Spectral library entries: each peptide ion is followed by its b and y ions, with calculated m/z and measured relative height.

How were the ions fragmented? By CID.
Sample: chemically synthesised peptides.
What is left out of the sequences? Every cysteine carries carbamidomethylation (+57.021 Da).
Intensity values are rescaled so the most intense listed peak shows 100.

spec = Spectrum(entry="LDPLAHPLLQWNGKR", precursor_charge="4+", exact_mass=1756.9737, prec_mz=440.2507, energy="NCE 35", masses=[152.111,175.119,180.621,229.118,237.643,263.477,301.172,303.214,324.179,326.171,330.682,360.235,394.712,416.904,429.248,440.583,451.254,474.278,478.277,485.790,510.292,510.628,528.628,548.970,549.819,556.322,624.852,642.859,647.351,660.358,660.370,716.912,744.404,765.439,788.416,792.438,857.488,901.500,1014.584,1111.637], heights=[0.11,0.74,0.06,100.00,0.08,0.23,0.76,0.22,1.39,1.63,0.55,1.02,1.63,0.40,1.66,0.28,1.52,0.79,10.41,0.16,12.67,12.67,0.38,33.18,34.79,13.56,3.34,0.07,1.51,12.35,12.35,1.72,0.01,0.39,0.28,0.06,0.03,0.22,0.03,0.02], assignment=["y2++","y1+","y3++","b2+","y4++","y6+++","y7+++","y2+","b6++","b3+","y5++","y3+","y6++","y10+++","b8++","y11+++","y7++","y4+","y12+++","b9++","b5+","y13+++","b14+++","y14+++","b10++","y9++","y10++","b11++","b6+","y5+","y11++","y12++","b7+","y13++","y6+","b14++","b8+","y7+","y8+","y9+"])

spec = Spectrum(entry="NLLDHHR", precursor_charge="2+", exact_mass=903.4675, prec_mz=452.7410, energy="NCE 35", masses=[175.119,228.134,297.156,312.178,339.178,341.218,365.685,395.720,449.237,456.245,564.264,593.304,677.348,730.363,790.432], heights=[22.91,31.67,0.52,28.05,37.65,28.64,0.56,52.15,5.73,0.08,67.82,18.01,100.00,21.24,0.31], assignment=["y1+","b2+","b5++","y2+","y5++","b3+","b6++","y6++","y3+","b4+","y4+","b5+","y5+","b6+","y6+"])

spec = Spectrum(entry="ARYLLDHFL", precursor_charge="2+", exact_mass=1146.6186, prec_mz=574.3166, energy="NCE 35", masses=[228.146,266.132,279.170,379.216,391.209,416.229,435.235,460.747,504.293,508.769,531.256,538.798,617.377,644.340,732.404,757.424,869.463,920.488,1016.531], heights=[2.03,0.73,19.97,0.56,1.78,14.48,97.07,2.52,5.36,100.00,6.93,2.88,11.92,2.20,37.84,1.30,49.56,7.24,1.23], assignment=["b2+","y4++","y2+","y6++","b3+","y3+","b7++","y7++","b4+","b8++","y4+","y8++","b5+","y5+","b6+","y6+","b7+","y7+","b8+"])

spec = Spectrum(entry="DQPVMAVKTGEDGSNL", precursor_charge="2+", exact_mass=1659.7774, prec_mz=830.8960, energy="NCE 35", masses=[244.093,246.145,333.177,341.146,390.198,435.231,440.214,505.225,510.254,514.266,571.254,611.293,634.268,636.300,642.292,691.289,708.327,709.353,741.360,765.349,792.337,869.455,920.432,970.503,1019.500,1027.524,1090.537,1156.567,1221.578,1271.594,1320.646,1328.615,1415.647,1417.699,1529.690], heights=[3.24,1.21,0.78,3.60,3.27,1.44,14.06,5.68,4.65,3.17,14.75,3.43,7.62,4.24,46.39,10.43,11.07,100.00,40.06,53.42,26.00,4.24,45.36,7.59,22.72,4.56,24.52,15.11,22.97,8.50,1.56,2.38,4.55,16.10,0.14], assignment=["b2+","y2+","y3+","b3+","y4+","b8++","b4+","y5+","y10++","b10++","b5+","y12++","y6+","b12++","b6+","y7+","b14++","y14++","b7+","b15++","y8+","b8+","y9+","b9+","y10+","b10+","y11+","b11+","y12+","b12+","y13+","b13+","b14+","y14+","b15+"])

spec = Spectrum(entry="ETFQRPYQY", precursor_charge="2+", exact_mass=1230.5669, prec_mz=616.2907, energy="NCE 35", masses=[182.081,231.098,310.140,378.166,380.193,427.711,473.203,501.246,506.225,525.754,551.769,570.256,662.326,726.357,759.378,854.416,922.442,1001.484,1050.500,1102.532], heights=[7.23,2.16,10.63,1.20,0.07,1.32,1.77,14.47,3.50,100.00,3.66,55.18,30.00,33.30,1.56,9.77,10.37,9.03,7.42,0.16], assignment=["y1+","b2+","y2+","b3+","b6++","y6++","y3+","y7++","b4+","b8++","y8++","y4+","b5+","y5+","b6+","y6+","b7+","y7+","b8+","y8+"])